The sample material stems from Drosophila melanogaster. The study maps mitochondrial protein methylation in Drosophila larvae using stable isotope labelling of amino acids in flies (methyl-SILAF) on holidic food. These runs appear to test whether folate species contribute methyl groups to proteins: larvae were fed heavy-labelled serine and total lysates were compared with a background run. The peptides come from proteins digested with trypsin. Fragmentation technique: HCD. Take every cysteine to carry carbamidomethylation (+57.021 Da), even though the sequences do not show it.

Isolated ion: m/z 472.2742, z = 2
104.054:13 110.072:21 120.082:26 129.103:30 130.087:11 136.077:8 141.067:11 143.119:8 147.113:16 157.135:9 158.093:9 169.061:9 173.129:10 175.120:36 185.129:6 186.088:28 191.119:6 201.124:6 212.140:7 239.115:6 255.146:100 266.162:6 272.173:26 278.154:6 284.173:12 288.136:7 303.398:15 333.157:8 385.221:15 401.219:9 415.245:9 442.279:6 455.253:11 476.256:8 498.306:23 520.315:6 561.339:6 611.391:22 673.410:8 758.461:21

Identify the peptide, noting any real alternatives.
{"ANFLLTHK": 0.99}

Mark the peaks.
  110.07 imm(H)
  120.08 imm(F)
  129.10 y1-H2O
  130.09 y1-NH3
  147.11 y1
  158.09 a2
  169.06 b2-NH3
  186.09 b2
  266.16 y2-H2O
  284.17 y2
  333.16 b3
  385.22 y3
  498.31 y4
  611.39 y5
  758.46 y6

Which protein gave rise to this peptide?
NADH dehydrogenase (ubiquinone) complex I, assembly factor 6 homolog (sicily, Q9VYS5), residues 305 to 312.

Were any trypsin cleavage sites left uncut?
No.

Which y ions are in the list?
y1, y2, y3, y4, y5 and y6.